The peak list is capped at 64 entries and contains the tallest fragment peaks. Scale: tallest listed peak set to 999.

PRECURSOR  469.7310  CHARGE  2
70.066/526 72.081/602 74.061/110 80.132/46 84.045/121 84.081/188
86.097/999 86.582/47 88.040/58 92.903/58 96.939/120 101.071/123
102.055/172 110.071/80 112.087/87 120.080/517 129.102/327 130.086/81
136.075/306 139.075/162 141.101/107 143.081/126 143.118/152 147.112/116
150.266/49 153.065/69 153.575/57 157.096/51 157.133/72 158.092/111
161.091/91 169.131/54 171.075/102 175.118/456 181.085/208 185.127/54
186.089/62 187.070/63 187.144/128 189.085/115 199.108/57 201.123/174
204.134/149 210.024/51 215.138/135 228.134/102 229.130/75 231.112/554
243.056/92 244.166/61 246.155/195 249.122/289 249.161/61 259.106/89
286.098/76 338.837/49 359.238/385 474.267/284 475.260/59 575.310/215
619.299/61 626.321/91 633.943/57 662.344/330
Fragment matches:
74.061,imm T
84.045,imm E-H2O
86.097,imm L/I
88.040,imm D
102.055,a1+
112.087,imm R-NH3
120.080,imm F
158.092,y1-NH3+
175.118,y1+
229.130,y2-NH3+
246.155,y2+
249.122,a2+
259.106,b2-H2O+
359.238,y3+
474.267,y4+
575.310,y5+
662.344,y6+
Possible peptides:
- EFSTDLAR: confident, 99%
Chemical formula: C40H63N11O15
Calculated monoisotopic mass: 937.4505 Da
Precursor error: -3.3 ppm
Bonds covered: 6 of 7
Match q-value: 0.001
Protein's organism: Nitrospira moscoviensis

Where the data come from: The sample was prepared from Nitrospira moscoviensis. Recorded for this sample: run type: fraction series; strain: M-1; genome: NZ_CP011801.1; material: cells; medium: NOB mineral salts medium with nitrite; setting: membrane bioreactor, steady state; extract: soluble protein fraction, high pH reversed-phase fractionated; fraction: high pH fraction 2. The digestion used trypsin. Spectra from Q Exactive.